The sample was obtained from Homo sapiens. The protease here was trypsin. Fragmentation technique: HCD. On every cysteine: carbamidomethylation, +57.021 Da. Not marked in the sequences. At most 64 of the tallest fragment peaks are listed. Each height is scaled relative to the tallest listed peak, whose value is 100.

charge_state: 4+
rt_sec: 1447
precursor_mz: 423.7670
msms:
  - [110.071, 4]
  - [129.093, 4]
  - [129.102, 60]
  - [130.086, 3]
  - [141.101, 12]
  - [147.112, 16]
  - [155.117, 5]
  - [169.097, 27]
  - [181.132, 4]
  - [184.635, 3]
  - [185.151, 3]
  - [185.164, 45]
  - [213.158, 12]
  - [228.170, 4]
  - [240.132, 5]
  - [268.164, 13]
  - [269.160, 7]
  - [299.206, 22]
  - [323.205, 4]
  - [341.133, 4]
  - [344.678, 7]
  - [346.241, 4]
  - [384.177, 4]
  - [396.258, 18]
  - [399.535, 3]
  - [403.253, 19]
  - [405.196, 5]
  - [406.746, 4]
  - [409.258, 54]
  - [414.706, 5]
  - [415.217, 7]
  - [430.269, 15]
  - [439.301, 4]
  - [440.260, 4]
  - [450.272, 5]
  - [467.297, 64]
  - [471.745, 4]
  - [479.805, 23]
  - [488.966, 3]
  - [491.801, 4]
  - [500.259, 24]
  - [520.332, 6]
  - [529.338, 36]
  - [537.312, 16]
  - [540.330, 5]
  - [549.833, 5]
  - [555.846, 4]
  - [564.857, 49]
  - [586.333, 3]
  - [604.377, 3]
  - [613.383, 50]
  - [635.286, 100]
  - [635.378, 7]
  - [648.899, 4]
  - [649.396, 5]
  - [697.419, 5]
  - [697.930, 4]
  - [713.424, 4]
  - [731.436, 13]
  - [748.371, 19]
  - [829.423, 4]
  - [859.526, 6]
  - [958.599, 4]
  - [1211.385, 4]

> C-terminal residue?
Lysine, K.

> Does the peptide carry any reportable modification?
No, nothing to report.

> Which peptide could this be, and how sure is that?
KVAPAPAVVKKQEAKK
ID confidence: 99%
Could also be: -

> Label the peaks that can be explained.
  147.112 y1
  346.241 y3
  731.436 y6
  859.526 y7
  430.269 y7 2+
  958.599 y8
  479.805 y8 2+
  529.338 y9 2+
  564.857 y10 2+
  613.383 y11 2+
  409.258 y11 3+
  648.899 y12 2+
  697.419 y13 2+
  488.966 y14 3+
  228.170 b2
  299.206 b3
  396.258 b4
  467.297 b5
  635.378 b7
  129.102 y1-H2O
  130.086 y1-NH3
  713.424 y6-H2O
  520.332 y9-H2O 2+
  555.846 y10-H2O 2+
  604.377 y11-H2O 2+
  141.101 b3-H2O 2+
  450.272 b5-NH3
  439.301 a5
  169.097 int AP
  240.132 int APA
  268.164 int VAP
  649.396 y12 2+ iso1